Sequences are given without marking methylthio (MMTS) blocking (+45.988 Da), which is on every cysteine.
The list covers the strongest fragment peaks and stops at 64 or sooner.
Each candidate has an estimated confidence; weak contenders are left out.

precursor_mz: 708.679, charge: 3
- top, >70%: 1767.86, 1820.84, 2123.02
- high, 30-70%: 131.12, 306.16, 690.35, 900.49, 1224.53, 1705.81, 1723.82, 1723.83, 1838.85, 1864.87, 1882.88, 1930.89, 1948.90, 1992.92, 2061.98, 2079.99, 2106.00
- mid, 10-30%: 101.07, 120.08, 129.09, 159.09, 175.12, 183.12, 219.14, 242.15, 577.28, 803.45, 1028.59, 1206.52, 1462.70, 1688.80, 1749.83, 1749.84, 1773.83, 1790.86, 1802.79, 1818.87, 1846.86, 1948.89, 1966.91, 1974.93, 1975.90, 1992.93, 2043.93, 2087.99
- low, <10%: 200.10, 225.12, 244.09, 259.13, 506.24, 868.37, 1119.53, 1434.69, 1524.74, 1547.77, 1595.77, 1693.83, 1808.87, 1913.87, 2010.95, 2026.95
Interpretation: LQDGAATQWSKPLLAAEMR with a calcium ion in place of two protons (+37.947 Da); the site is not settled, highly likely, 90%
Protein: Guanylate cyclase (EOD39_8564, A0A662YZ26)
Interpreted peaks:
immonium Q 101.07
immonium W 159.09
y(1) 175.12
int GAA 200.10
b(2)-NH3 225.12
b(2) 242.15
y(2) 306.16
y(4) 506.24
y(5) 577.28
y(6) 690.35
y(7) 803.45
y(8) 900.49
y(9) 1028.59
b(11)-H2O 1206.52
b(11) 1224.53
b(14) 1547.77
b(17) 1818.87
y(17)-H2O 1864.87
y(17) 1882.88
y(18)-H2O 1992.92
y(18) 2010.95

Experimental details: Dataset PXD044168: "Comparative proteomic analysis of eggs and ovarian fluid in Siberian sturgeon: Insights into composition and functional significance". In terms of species, the sample is from Acipenser baerii. The protease here was trypsin. Tandem mass spectra were obtained on Orbitrap Exploris 480.